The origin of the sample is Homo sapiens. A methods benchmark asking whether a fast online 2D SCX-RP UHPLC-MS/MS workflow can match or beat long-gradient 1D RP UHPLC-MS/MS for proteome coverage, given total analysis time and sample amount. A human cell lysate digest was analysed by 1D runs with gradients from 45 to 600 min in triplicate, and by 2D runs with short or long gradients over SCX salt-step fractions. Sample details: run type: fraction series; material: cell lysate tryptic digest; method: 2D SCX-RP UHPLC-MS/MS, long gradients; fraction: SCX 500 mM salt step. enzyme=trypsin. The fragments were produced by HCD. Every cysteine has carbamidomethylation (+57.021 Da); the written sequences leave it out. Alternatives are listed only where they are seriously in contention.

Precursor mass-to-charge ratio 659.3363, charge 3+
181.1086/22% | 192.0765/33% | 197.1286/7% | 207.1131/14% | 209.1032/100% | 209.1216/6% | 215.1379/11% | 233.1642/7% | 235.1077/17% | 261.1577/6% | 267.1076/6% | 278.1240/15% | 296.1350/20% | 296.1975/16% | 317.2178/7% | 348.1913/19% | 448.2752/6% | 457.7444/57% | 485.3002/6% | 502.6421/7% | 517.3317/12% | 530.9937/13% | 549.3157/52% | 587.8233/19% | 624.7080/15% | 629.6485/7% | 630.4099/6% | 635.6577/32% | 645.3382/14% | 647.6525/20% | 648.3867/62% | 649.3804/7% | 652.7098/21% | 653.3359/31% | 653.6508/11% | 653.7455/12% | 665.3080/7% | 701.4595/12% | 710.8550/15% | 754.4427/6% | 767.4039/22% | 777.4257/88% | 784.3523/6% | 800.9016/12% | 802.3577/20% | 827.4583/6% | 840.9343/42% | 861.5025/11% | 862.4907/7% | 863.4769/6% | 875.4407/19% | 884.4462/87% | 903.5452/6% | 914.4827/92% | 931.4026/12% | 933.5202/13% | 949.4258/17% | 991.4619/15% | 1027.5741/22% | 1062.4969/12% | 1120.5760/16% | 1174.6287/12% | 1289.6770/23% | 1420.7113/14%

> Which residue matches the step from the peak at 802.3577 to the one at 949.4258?
Measured gap 147.0681 versus residue mass 147.0684: a match to phenylalanine (F).

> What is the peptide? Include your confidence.
AHSFLMDFIHQ[Deamidated]VGLFGR [99%]

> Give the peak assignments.
181.1086 = a2 | 207.1131 = SF-CO internal | 209.1032 = b2 | 235.1077 = SF internal | 267.1076 = HQ[Deamidated] internal | 278.1240 = b3-H2O | 296.1350 = b3 | 348.1913 = SFL internal | 457.7444 = y8^2 | 549.3157 = y5 | 587.8233 = y10^2 | 635.6577 = y16^3 | 645.3382 = y11^2 | 648.3867 = y6 | 653.3359 = parent-H2O^3 | 653.6508 = parent-NH3^3 | 710.8550 = y12^2 | 767.4039 = y13^2 | 777.4257 = y7 | 784.3523 = b7-H2O | 802.3577 = b7 | 840.9343 = y14^2 | 875.4407 = y15-H2O^2 | 884.4462 = y15^2 | 914.4827 = y8 | 931.4026 = b8-H2O | 949.4258 = b8 | 1027.5741 = y9 | 1062.4969 = b9 | 1174.6287 = y10 | 1289.6770 = y11 | 1420.7113 = y12